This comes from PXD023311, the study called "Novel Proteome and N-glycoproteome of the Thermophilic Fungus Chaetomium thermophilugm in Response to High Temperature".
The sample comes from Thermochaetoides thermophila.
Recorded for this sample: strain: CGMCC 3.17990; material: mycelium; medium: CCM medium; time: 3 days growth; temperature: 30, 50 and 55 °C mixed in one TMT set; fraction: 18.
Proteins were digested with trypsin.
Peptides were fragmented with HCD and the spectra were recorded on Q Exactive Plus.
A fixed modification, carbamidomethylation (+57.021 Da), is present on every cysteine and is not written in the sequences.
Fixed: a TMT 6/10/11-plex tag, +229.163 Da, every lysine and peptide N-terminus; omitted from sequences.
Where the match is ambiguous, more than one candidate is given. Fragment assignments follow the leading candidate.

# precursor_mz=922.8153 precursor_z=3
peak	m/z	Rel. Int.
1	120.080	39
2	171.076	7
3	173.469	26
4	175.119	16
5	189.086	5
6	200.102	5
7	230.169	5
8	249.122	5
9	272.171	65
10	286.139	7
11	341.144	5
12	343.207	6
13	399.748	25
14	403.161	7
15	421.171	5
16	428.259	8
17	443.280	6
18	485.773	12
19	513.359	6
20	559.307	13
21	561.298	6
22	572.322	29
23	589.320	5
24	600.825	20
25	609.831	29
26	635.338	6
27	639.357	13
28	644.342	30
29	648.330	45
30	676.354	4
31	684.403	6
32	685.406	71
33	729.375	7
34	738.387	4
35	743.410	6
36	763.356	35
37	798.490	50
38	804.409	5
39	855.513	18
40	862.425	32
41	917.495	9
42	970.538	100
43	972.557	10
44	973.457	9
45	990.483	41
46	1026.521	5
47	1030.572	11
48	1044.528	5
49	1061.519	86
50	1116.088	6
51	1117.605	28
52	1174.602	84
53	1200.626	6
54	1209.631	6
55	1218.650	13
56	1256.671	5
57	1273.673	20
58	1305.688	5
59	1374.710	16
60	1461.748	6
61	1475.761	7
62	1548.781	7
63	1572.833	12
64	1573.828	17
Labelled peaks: [(175.119, "y1"), (561.298, "y5"), (648.330, "y6"), (763.356, "y7"), (862.425, "y8"), (990.483, "y9"), (1061.519, "y10"), (1174.602, "y11"), (1273.673, "y12"), (1374.710, "y13"), (1461.748, "y14"), (1548.781, "y15"), (443.280, "b3"), (572.322, "b4"), (685.406, "b5"), (798.490, "b6"), (855.513, "b7"), (970.538, "b8"), (1117.605, "b9"), (1218.650, "b10"), (1305.688, "b11"), (973.457, "y9-NH3"), (1475.761, "b13-H2O"), (171.076, "internal TS-H2O"), (189.086, "internal TS"), (200.102, "internal AQ"), (249.122, "internal FT"), (286.139, "internal LGD"), (421.171, "internal GDFT"), (120.080, "imm(F)"), (230.169, "intact tag")]
Top hit: AAAELLGDFTSSTVIAQVDSGSLER [high]
Modifications: only the fixed ones
Elemental formula: C116[13C]4H197N30[15N]O43
Mass error: -1.6 ppm
Explained intensity: 67%
Backbone bonds with an ion: 19 of 24
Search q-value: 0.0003
Taxon: Chaetomium thermophilum
Precursor neutral mass: 2765.424 Da
Stretches of unproven order: A1-A3, G21-E24